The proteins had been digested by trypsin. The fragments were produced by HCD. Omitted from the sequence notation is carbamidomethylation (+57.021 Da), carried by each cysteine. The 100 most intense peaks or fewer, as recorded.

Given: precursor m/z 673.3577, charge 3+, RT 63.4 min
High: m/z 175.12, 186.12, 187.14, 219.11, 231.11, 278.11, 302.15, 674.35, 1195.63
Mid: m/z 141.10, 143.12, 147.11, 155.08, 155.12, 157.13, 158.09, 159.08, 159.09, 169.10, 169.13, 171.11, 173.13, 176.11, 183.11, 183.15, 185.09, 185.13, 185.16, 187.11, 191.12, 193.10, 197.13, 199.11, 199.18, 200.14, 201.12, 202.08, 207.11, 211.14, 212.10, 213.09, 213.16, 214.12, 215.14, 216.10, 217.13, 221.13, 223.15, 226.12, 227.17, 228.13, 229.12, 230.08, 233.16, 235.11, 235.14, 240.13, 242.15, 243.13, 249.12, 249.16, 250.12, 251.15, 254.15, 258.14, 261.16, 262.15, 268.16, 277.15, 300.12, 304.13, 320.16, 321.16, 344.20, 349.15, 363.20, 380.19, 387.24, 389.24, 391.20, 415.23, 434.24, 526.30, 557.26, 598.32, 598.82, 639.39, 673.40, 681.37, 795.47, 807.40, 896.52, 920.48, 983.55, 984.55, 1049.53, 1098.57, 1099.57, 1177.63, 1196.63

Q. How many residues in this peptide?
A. It contains 19 residues.

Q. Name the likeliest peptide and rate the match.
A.
1) GGYLAFTLPDSTGVLHLEK | 99%

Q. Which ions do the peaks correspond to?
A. y1 at 147.11; y3 at 389.24; y4 at 526.30; y5 at 639.39; y7 at 795.47; y8 at 896.52; y9 at 983.55; y10 at 1098.57; y11 at 1195.63; y11++ at 598.32; b3 at 278.11; b4 at 391.20; b9 at 920.48; y2-H2O at 258.14; y11-H2O at 1177.63; a3 at 250.12; a4 at 363.20; PDS internal at 300.12; AFT-H2O internal at 302.15; AFT internal at 320.16; HLE internal at 380.19; y11++ isotope at 598.82; y9 isotope at 984.55; y10 isotope at 1099.57; y11 isotope at 1196.63

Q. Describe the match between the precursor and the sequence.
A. The calculated m/z comes out at 673.3580, for an error of -0.4 ppm.

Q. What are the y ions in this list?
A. y1, y3, y4, y5, y7, y8, y9, y10 and y11.